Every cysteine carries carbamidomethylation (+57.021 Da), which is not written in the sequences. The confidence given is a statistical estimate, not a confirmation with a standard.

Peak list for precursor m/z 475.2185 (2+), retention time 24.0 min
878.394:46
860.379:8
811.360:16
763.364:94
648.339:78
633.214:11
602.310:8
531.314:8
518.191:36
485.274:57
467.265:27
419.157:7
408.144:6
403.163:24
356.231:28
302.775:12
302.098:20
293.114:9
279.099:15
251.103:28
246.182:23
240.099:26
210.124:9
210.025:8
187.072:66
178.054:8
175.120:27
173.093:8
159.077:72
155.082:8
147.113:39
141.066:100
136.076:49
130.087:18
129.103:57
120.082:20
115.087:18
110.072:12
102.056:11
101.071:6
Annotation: [(147.11, "y1 +K"), (246.18, "y2 +V"), (485.27, "y4 +E(-18.01)Q"), (648.34, "y5 +Y"), (763.36, "y6 +D"), (878.39, "y7 +D"), (187.07, "b2 +AD"), (302.10, "b3 +D"), (129.10, "y1-H2O"), (130.09, "y1-NH3"), (356.23, "y3-H2O"), (467.27, "y4-H2O"), (860.38, "y7-H2O"), (159.08, "a2"), (240.10, "int E(-18.01)Q"), (251.10, "int DY-CO"), (279.10, "int DY"), (403.16, "int YE(-18.01)Q"), (518.19, "int DYE(-18.01)Q"), (101.07, "Imm-Q"), (136.08, "Imm-Y")]
Leading candidate: ADDYE(-18.01)QVK - 0.80

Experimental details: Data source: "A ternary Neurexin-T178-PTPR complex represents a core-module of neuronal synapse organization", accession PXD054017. Organisms in this study: Mus musculus and Rattus norvegicus. Digestion enzyme: trypsin. Ions fragmented via HCD.